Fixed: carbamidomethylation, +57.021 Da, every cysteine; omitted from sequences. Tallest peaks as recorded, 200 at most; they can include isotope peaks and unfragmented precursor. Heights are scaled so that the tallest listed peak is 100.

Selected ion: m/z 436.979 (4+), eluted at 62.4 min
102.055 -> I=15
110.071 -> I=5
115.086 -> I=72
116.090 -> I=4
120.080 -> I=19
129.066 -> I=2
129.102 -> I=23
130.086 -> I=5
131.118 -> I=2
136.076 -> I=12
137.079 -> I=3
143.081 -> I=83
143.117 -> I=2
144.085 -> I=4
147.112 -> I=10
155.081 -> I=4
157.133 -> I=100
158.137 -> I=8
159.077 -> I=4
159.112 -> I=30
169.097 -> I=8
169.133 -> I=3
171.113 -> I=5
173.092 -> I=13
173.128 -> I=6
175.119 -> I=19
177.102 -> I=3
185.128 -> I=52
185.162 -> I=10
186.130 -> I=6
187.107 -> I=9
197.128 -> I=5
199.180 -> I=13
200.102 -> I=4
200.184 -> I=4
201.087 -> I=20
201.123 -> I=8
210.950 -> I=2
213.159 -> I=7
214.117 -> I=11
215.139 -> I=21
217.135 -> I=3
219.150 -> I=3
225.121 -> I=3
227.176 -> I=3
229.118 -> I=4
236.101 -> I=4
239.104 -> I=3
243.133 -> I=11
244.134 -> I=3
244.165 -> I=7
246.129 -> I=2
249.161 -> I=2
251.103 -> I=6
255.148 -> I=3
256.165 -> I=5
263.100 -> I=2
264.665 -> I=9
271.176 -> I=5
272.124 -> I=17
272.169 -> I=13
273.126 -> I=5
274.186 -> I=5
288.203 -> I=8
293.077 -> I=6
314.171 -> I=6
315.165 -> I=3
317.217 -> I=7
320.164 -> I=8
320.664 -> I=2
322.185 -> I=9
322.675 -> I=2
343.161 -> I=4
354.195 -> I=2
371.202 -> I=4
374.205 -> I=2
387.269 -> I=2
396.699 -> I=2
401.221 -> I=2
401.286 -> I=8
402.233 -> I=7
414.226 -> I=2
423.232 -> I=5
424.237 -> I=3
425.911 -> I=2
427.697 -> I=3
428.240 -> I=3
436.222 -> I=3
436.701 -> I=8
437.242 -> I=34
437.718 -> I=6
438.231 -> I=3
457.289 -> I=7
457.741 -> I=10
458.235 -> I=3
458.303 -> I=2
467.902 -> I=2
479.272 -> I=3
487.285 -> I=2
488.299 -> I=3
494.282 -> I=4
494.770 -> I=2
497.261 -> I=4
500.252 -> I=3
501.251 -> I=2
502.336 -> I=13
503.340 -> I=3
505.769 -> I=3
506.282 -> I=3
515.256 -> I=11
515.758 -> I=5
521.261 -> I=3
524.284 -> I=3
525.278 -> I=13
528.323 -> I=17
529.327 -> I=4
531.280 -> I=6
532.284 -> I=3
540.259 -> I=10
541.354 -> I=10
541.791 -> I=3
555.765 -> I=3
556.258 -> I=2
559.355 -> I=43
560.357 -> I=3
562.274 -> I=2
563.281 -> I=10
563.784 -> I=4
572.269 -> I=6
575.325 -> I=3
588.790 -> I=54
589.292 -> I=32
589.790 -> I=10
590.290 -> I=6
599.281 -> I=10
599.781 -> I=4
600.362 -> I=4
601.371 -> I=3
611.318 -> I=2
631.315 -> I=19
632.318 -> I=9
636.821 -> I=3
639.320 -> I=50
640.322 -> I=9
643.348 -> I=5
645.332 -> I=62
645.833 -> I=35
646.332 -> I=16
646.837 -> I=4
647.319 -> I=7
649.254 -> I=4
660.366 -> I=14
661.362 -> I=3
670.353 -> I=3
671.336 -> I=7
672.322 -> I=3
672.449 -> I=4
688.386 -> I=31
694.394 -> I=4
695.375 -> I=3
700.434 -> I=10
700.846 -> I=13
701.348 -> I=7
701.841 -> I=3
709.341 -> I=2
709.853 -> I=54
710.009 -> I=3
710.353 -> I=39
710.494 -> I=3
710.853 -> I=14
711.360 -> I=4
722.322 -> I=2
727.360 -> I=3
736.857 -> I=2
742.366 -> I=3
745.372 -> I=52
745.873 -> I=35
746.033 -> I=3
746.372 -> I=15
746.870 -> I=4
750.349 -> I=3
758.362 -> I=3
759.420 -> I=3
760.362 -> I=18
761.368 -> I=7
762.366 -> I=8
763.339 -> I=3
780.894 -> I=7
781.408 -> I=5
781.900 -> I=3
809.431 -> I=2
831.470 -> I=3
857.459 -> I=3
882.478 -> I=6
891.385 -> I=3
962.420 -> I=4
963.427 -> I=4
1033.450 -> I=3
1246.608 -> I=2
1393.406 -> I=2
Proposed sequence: LAAAELFDRDDAGKPR
Certainty: secure
Modifications: none
Molecular formula: C75H121N23O25
Monoisotopic mass: 1743.8904 Da
Share of listed intensity explained: 43%
Backbone bonds with an ion: 12 of 15
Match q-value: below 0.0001
Order not fixed by the main ion series: L1-A2, R9-D10, G13-K14
Annotation: 175.119 (y1+); 272.169 (y2+); 457.289 (y4+); 528.323 (y5+); 264.665 (y5++); 643.348 (y6+); 322.185 (y6++); 457.741 (y8++); 515.256 (y9++); 588.790 (y10++); 645.332 (y11++); 709.853 (y12++); 745.372 (y13++); 780.894 (y14++); 185.128 (b2+); 256.165 (b3+); 255.148 (y2-NH3+); 636.821 (y11-NH3++); 700.846 (y12-H2O++); 736.857 (y13-NH3++); 157.133 (a2+); 214.117 (int AAA); 272.124 (int AAE); 314.171 (int AEL); 343.161 (int AAAE); 532.284 (int LFDR); 102.055 (imm E); 120.080 (imm F); 158.137 (a2+ iso1); 186.130 (b2+ iso1); 273.126 (int AAE iso1); 515.758 (y9++ iso1); 529.327 (y5+ iso1); 589.292 (y10++ iso1); 589.790 (y10++ iso2); 590.290 (y10++ iso3); 645.833 (y11++ iso1); 646.332 (y11++ iso2); 646.837 (y11++ iso3); 701.348 (y12-H2O++ iso1); 710.353 (y12++ iso1); 710.853 (y12++ iso2); 711.360 (y12++ iso3); 745.873 (y13++ iso1); 746.372 (y13++ iso2); 746.870 (y13++ iso3)

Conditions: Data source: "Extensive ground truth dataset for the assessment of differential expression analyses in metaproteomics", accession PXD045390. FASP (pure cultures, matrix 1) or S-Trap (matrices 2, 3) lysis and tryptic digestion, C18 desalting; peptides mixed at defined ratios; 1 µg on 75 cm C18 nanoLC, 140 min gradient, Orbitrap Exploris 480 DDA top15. Proteolysis: trypsin. These are HCD spectra acquired on Orbitrap Exploris 480.